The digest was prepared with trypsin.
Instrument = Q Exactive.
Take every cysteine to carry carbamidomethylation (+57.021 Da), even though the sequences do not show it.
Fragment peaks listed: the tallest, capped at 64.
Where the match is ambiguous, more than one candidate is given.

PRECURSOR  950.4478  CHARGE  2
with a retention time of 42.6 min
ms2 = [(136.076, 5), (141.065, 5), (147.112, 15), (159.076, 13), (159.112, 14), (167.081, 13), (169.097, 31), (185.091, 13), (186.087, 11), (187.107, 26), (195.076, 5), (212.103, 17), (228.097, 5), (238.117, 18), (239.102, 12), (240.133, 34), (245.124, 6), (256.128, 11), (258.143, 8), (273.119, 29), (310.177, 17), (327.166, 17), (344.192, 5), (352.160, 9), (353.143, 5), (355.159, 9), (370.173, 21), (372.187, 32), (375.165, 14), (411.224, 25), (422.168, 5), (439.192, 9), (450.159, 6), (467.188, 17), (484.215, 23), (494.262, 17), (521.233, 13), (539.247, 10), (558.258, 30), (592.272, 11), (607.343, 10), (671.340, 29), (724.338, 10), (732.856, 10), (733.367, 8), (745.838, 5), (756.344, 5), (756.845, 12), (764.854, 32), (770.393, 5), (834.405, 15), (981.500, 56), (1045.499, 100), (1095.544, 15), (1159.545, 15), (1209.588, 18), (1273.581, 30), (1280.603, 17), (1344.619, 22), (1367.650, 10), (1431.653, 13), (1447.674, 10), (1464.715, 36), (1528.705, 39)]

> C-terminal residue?
K, that is, lysine.

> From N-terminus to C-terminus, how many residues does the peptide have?
The peptide is 17 residues long.

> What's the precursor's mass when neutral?
In daltons, 1898.881, from (m/z − 1.00728) × 2.

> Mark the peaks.
136.08 = Y immonium, 141.07 = int SA-H2O, 147.11 = y1, 159.08 = int SA, 159.11 = a2, 167.08 = int PS-H2O, 169.10 = b2-H2O, 185.09 = int PS, 186.09 = int AN, 187.11 = b2, 212.10 = int NP, 238.12 = int PSA-H2O, 240.13 = b3-H2O, 256.13 = int PSA, 258.14 = b3, 273.12 = int SAN, 310.18 = y2, 344.19 = a4, 355.16 = b4-NH3, 370.17 = int SANP, 372.19 = b4, 375.17 = int PNY, 411.22 = y3, 484.22 = int PSANN, 494.26 = y4-CH4SO, 539.25 = b6-NH3, 558.26 = y4, 607.34 = y5-CH4SO, 671.34 = y5, 732.86 = y13-CH4SO^2, 756.34 = y13-NH3^2, 764.85 = y13^2, 834.41 = y6, 981.50 = y8-CH4SO, 1045.50 = y8, 1095.54 = y9-CH4SO, 1159.55 = y9, 1209.59 = y10-CH4SO, 1273.58 = y10, 1344.62 = y11, 1367.65 = y12-CH4SO, 1431.65 = y12, 1464.72 = y13-CH4SO, 1528.71 = y13

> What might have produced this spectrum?
VSANPSANNPNYLM[+15.9949]TYK (99%)